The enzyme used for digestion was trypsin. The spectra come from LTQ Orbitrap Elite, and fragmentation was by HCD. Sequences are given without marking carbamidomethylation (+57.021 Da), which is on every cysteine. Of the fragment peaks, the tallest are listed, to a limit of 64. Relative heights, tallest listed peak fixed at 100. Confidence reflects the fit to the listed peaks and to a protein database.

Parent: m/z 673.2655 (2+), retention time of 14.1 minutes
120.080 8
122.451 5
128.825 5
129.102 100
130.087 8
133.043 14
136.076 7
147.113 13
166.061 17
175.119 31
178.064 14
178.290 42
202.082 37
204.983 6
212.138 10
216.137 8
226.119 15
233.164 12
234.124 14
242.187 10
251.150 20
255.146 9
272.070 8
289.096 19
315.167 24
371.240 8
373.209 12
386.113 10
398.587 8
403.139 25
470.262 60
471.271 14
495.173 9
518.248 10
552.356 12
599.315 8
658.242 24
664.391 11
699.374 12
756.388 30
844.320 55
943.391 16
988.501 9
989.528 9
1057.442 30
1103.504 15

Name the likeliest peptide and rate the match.
CQNVWYCCR (99%)

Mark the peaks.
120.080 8 ?
122.451 5 ?
128.825 5 ?
129.102 100 ?
130.087 8 ?
133.043 14 a1
136.076 7 Imm-Y
147.113 13 ?
166.061 17 ?
175.119 31 y1
178.064 14 ?
178.290 42 ?
202.082 37 ?
204.983 6 ?
212.138 10 ?
216.137 8 ?
226.119 15 ?
233.164 12 ?
234.124 14 ?
242.187 10 ?
251.150 20 ?
255.146 9 ?
272.070 8 b2-NH3
289.096 19 b2
315.167 24 ?
371.240 8 ?
373.209 12 ?
386.113 10 b3-NH3
398.587 8 ?
403.139 25 b3
470.262 60 ?
471.271 14 ?
495.173 9 ?
518.248 10 ?
552.356 12 ?
599.315 8 ?
658.242 24 y4
664.391 11 ?
699.374 12 ?
756.388 30 ?
844.320 55 y5
943.391 16 y6
988.501 9 ?
989.528 9 ?
1057.442 30 ?
1103.504 15 ?

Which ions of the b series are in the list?
b2 and b3.

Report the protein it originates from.
Zinc finger MYND domain-containing protein 10 (Zmynd10, Q99ML0), residues 408 to 416.

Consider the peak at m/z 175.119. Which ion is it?
It is y1 at m/z 175.119: the last residue (R), charge 1+.